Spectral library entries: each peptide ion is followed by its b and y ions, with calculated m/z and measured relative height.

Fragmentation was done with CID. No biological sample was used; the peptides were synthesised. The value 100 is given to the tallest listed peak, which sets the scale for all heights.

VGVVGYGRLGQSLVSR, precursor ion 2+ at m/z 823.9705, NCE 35
256.166 13 b3
262.151 9 y2
355.234 4 b4
361.219 11 y3
412.255 5 b5
430.253 2 y8²⁺
451.266 3 b9²⁺
474.303 14 y4
508.304 4 y9²⁺
536.815 9 y10²⁺
561.336 24 y5
575.319 7 b6
587.322 10 b12²⁺
618.346 11 y11²⁺
632.340 4 b7
643.864 4 b13²⁺
646.857 23 y12²⁺
689.394 22 y6
693.399 6 b14²⁺
696.391 17 y13²⁺
746.416 100 y7
774.436 11 y15²⁺
788.441 49 b8
859.500 92 y8
901.525 16 b9
958.547 16 b10
1015.601 4 y9
1072.622 5 y10
1086.605 28 b11
1173.637 21 b12
1235.686 3 y11
1286.722 34 b13
1292.707 5 y12
1385.790 42 b14
1391.775 2 y13
1472.822 55 b15
1490.844 32 y14

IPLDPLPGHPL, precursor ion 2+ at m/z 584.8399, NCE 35
211.144 12 b2
229.155 20 y2
317.190 1 y6²⁺
324.228 8 b3
365.716 7 y7²⁺
366.214 5 y3
423.229 5 y8²⁺
423.235 5 y4
439.255 41 b4
470.766 15 b9²⁺
520.288 87 y5
528.298 100 y10²⁺
536.308 8 b5
633.372 1 y6
649.392 13 b6
730.425 58 y7
746.445 3 b7
803.466 2 b8
845.452 14 y8
940.525 42 b9
958.536 13 y9
1037.578 28 b10
1055.588 4 y10

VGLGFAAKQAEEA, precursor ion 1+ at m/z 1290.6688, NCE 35
419.177 1 y4
474.271 1 b5
545.308 6 b6
547.236 1 y5
616.345 11 b7
675.331 20 y6
744.440 23 b8
746.368 19 y7
817.405 10 y8
872.499 41 b9
943.536 44 b10
964.473 5 y9
1021.495 16 y10
1072.579 65 b11
1134.579 10 y11
1191.600 5 y12
1201.621 100 b12

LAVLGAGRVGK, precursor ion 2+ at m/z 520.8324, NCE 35
147.113 1 y1
185.128 18 b2
204.134 3 y2
284.197 40 b3
294.185 1 y6²⁺
303.203 3 y3
322.696 2 y7²⁺
379.238 19 y8²⁺
397.281 9 b4
419.269 1 b9²⁺
428.772 45 y9²⁺
454.302 4 b5
459.304 2 y4
464.290 12 y10²⁺
516.325 12 y5
525.340 1 b6
582.361 1 b7
587.362 18 y6
644.384 100 y7
738.462 5 b8
757.468 43 y8
837.531 5 b9
856.536 9 y9
894.552 4 b10
927.573 1 y10

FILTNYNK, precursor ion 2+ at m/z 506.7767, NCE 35
261.156 54 y2
261.160 54 b2
269.635 1 y4²⁺
320.158 1 y5²⁺
374.244 11 b3
376.701 6 y6²⁺
424.219 5 y3
475.292 5 b4
538.262 10 y4
589.334 2 b5
639.310 43 y5
752.394 100 y6
752.398 100 b6
865.478 4 y7
866.441 3 b7